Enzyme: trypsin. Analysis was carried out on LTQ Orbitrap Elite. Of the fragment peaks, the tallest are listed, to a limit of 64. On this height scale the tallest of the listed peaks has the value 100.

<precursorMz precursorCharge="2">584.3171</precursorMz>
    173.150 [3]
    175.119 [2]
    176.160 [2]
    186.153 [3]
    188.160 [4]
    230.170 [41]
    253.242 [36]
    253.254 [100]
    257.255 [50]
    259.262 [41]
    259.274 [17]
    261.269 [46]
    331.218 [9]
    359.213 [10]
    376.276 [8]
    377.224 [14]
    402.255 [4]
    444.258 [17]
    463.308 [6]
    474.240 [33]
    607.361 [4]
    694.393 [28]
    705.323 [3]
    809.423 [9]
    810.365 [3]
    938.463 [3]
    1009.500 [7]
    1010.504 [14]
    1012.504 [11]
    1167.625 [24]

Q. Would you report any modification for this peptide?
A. Yes, this peptide has a TMT 6/10/11-plex tag on the N-terminus, deamidation on N2 and a TMT 6/10/11-plex tag on K7.

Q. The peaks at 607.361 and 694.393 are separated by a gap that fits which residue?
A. Measured gap 87.032 versus residue mass 87.032: a match to serine (S).

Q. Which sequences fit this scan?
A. (tmt)-EN(deam)SGSSK(tmt), probability 0.99

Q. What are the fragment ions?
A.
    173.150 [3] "n/a"
    175.119 [2] "n/a"
    176.160 [2] "n/a"
    186.153 [3] "n/a"
    188.160 [4] "n/a"
    230.170 [41] "tag ion"
    253.242 [36] "n/a"
    253.254 [100] "n/a"
    257.255 [50] "n/a"
    259.262 [41] "n/a"
    259.274 [17] "n/a"
    261.269 [46] "n/a"
    331.218 [9] "a1"
    359.213 [10] "b1"
    376.276 [8] "y1"
    377.224 [14] "n/a"
    402.255 [4] "n/a"
    444.258 [17] "n/a"
    463.308 [6] "y2"
    474.240 [33] "b2"
    607.361 [4] "y4"
    694.393 [28] "y5"
    705.323 [3] "b5"
    809.423 [9] "y6"
    810.365 [3] "n/a"
    938.463 [3] "n/a"
    1009.500 [7] "n/a"
    1010.504 [14] "n/a"
    1012.504 [11] "n/a"
    1167.625 [24] "precursor"

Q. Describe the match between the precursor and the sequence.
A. Referenced to the computed m/z of 584.3165, the error is +1.0 ppm.